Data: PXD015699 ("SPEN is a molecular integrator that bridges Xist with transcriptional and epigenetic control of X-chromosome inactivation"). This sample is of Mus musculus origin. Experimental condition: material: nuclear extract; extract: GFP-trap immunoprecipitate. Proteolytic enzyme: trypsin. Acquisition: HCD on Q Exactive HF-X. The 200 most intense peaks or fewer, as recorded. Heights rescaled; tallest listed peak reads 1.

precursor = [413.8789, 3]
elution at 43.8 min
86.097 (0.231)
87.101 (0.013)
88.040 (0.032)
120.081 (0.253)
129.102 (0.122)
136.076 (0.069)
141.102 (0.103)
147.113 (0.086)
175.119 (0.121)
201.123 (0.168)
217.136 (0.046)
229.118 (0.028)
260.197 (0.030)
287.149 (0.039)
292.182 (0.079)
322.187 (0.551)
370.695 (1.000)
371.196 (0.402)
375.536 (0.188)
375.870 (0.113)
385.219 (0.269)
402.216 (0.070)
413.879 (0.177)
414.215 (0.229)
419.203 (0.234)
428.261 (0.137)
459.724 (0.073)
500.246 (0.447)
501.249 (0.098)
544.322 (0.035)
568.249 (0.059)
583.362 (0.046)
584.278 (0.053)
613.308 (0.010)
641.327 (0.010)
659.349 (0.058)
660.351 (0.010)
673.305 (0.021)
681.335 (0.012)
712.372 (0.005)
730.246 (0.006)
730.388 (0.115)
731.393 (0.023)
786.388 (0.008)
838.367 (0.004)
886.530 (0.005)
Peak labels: y5^2+ (370.695) | y2 (322.187) | b4 (500.246) | y5^2+ iso1 (371.196) | b3 (385.219) | imm F (120.081) | y3-H2O (419.203) | imm L/I (86.097) | precursor^3+ iso1 (414.215) | y8^3+ (375.536) | precursor^3+ (413.879) | a2 (201.123) | y1 (175.119) | y8^3+ iso1 (375.870) | b4 iso1 (501.249) | b7^2+ (459.724) | b6^2+ (402.216) | a1 (88.040) | b2 (229.118) | imm L/I iso1 (87.101) | b6-NH3 (786.388)
Putative IDs:
1. DLRDFRDFR	secure, 99%
Modifications: none | Molecular formula: C54H82N18O16 | Calculated mass: 1238.6156 Da | Precursor error: -0.6 ppm | Intensity explained: 80% | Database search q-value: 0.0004 | From protein: Nuclear receptor coactivator 5 (Ncoa5, Q91W39) | Protein positions: 83-91 | Organism: Mus musculus